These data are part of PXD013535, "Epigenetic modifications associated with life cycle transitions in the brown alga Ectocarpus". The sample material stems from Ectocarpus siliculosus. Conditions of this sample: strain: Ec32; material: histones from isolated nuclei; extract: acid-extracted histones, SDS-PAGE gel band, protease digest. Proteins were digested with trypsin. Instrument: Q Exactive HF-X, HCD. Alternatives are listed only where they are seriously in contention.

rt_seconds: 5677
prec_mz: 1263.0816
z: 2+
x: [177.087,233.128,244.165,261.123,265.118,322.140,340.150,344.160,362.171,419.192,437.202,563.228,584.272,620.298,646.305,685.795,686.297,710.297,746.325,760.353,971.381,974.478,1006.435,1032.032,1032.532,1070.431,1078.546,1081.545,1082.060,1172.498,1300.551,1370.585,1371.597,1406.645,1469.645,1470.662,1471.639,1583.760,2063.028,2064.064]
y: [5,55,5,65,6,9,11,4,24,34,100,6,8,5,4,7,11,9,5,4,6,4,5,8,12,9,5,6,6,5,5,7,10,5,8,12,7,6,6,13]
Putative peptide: LAM(ox)C(cam)AFGGM(ox)VTQAVLTNSGFPYTG
Estimated confidence: fairly confident
Molecular formula: C110H169N27O35S3
Monoisotopic mass: 2524.1437 Da
Precursor error: +2.0 ppm
Bonds covered: 10 of 23
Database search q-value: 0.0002
Organism: Ectocarpus siliculosus
Observed mass: 2524.149 Da
Order taken from the database: L1-A5, G7-M9, T11-A13, L15-G19, T23-G24
Assigned peaks:
177.087 y2
233.128 PY-CO internal
261.123 PY internal
265.118 YT internal
322.140 y3-H2O
340.150 y3
344.160 PYT-H2O internal
362.171 PYT internal
419.192 y4-H2O
437.202 y4
563.228 b5
584.272 y5
646.305 b6-CH4SO
710.297 b6
971.381 b9
1070.431 b10
1370.585 b13
1371.597 b13 13C
1469.645 b14